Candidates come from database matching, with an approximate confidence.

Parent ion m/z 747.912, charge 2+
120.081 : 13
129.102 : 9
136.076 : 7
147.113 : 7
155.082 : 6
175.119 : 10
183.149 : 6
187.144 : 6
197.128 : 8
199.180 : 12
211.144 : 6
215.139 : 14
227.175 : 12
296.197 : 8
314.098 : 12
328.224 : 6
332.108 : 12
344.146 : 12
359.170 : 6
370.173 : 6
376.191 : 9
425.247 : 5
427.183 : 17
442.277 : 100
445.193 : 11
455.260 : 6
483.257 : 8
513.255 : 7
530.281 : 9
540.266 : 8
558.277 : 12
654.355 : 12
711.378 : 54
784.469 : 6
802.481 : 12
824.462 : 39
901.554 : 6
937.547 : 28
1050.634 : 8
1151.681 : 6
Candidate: LN(+0.98)DTLLLGPDPLGR
Confidence in the match: secure, 98%
Mods: deamidation on N2 | Calculated monoisotopic mass: 1493.8090 Da | Backbone bonds with an ion: 8 of 13 | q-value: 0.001 | Order not fixed by the main ion series: L1-D3, P9-D10, P11-G13
Assigned peaks: int GP = 155.082 | y1 = 175.119 | int PL-CO = 183.149 | int TL-CO = 187.144 | int TL-H2O = 197.128 | int LL-CO = 199.180 | int PL = 211.144 | int TL = 215.139 | int LL = 227.175 | int N(+0.98)DT-H2O = 314.098 | int TLL = 328.224 | int N(+0.98)DT = 332.108 | b3 = 344.146 | y4-NH3 = 425.247 | b4-H2O = 427.183 | y4 = 442.277 | b4 = 445.193 | a5 = 530.281 | b5-H2O = 540.266 | b5 = 558.277 | y6 = 654.355 | y7 = 711.378 | y8 = 824.462 | y9 = 937.547 | y10 = 1050.634 | y11 = 1151.681

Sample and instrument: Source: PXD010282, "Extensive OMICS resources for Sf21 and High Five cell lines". Organisms in this study: Spodoptera frugiperda and Trichoplusia ni. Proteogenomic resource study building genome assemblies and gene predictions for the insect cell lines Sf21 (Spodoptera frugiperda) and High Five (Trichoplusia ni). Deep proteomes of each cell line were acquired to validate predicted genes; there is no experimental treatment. Conditions of this sample: strain: Sf21; material: cells; extract: tryptic peptides, high pH reversed-phase prefractionated; method: MaxQuant Andromeda peak list, HCD FTMS. Protease used: trypsin. Multiply charged fragments may be listed at their singly charged m/z, since the data were charge-deconvoluted.